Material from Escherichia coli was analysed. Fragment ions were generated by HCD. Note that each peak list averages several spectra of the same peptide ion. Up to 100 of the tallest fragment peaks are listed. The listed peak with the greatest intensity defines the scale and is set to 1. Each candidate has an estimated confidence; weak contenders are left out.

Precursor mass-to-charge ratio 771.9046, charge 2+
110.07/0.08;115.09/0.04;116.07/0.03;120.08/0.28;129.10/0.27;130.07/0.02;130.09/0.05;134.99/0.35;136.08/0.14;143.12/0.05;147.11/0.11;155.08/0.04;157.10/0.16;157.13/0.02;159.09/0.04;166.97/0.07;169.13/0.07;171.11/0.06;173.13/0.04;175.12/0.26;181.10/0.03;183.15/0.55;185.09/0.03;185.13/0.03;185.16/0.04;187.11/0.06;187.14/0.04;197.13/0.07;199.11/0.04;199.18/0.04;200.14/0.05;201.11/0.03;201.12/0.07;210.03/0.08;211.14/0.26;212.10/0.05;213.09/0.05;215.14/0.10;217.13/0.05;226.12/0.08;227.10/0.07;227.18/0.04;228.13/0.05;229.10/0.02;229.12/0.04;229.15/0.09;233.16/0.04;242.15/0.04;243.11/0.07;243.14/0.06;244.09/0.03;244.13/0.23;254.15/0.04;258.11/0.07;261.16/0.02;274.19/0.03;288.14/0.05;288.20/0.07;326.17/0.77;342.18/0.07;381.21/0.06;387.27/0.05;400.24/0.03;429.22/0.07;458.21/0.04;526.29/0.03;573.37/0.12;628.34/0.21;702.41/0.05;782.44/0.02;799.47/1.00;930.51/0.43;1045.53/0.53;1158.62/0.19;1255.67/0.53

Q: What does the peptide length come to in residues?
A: Number of residues: 14.

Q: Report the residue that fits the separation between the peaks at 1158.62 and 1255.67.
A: A residue mass of 97.05, that of proline (P), matches the observed gap of 97.05.

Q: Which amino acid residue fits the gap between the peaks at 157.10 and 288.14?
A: The match is methionine (M): gap 131.04, residue mass 131.04.

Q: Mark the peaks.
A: 129.10 (a2) | 157.10 (b2) | 175.12 (y1) | 183.15 (int. PL-CO) | 187.11 (int. SV) | 199.11 (int. PE-CO) | 201.11 (int. MP-CO) | 201.12 (int. LD-CO) | 211.14 (int. PL) | 227.10 (int. PE) | 229.10 (int. MP) | 229.12 (int. LD) | 274.19 (y2) | 288.14 (b3) | 326.17 (int. PLD) | 342.18 (int. MPL) | 387.27 (y3) | 400.24 (y7^2) | 526.29 (int. PESVL) | 573.37 (y5) | 628.34 (y11^2) | 702.41 (y6) | 782.44 (y7-NH3) | 799.47 (y7) | 930.51 (y8) | 1045.53 (y9) | 1158.62 (y10) | 1255.67 (y11)

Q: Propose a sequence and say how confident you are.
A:
- GVMPLDMPESVLVR [99%]

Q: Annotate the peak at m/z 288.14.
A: At m/z 288.14: b3, corresponding to the first 3 residues (GVM), charge 1+.

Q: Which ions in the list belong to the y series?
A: y1, y2, y3, y5, y6, y7, y8, y9, y10 and y11.